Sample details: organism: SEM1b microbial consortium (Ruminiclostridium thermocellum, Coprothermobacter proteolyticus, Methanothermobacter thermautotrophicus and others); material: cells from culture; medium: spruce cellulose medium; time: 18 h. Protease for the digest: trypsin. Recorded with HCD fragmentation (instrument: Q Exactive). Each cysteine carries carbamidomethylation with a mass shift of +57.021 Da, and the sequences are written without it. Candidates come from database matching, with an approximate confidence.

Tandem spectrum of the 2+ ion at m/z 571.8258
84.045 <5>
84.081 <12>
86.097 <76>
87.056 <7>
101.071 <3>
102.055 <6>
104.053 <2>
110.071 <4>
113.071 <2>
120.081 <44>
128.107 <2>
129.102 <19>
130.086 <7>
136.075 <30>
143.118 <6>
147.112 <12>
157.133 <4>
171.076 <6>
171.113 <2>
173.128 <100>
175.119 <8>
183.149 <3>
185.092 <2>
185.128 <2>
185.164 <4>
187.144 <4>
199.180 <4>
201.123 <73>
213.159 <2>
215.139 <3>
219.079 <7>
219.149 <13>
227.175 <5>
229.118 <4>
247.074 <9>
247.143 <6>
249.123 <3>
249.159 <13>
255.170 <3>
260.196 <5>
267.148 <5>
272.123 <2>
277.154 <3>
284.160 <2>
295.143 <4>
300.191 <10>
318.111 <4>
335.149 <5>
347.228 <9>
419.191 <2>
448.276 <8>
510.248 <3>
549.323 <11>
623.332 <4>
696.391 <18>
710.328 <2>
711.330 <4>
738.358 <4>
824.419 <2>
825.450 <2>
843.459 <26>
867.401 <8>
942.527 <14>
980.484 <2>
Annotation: 84.081 (imm. K-NH3), 86.097 (imm. L/I), 120.081 (imm. F), 129.102 (y1-H2O), 130.086 (y1-NH3), 147.112 (y1), 173.128 (a2), 185.164 (int(LV-CO)), 201.123 (b2), 213.159 (int(LV)), 219.149 (int(VF-CO)), 247.143 (int(VF)), 249.123 (int(FT)), 260.196 (y2), 267.148 (int(FF-CO)), 295.143 (int(FF)), 300.191 (b3), 347.228 (y3), 448.276 (y4), 549.323 (y5), 696.391 (y6), 825.450 (y7-H2O), 843.459 (y7), 942.527 (y8)
Peptide matches: {"SLVFFTTSLK": "99%"}
Modifications: none; Calculated mass: 1141.6383 Da; Explained intensity: 71%; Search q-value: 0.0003
Apparently also in the isolation window: YLEDIFMGR, 2+, precursor 572.28. Ions: 175.119 (y1), 277.154 (b2), 510.248 (y4), 623.332 (y5), 738.358 (y6), 867.401 (y7), 980.484 (y8)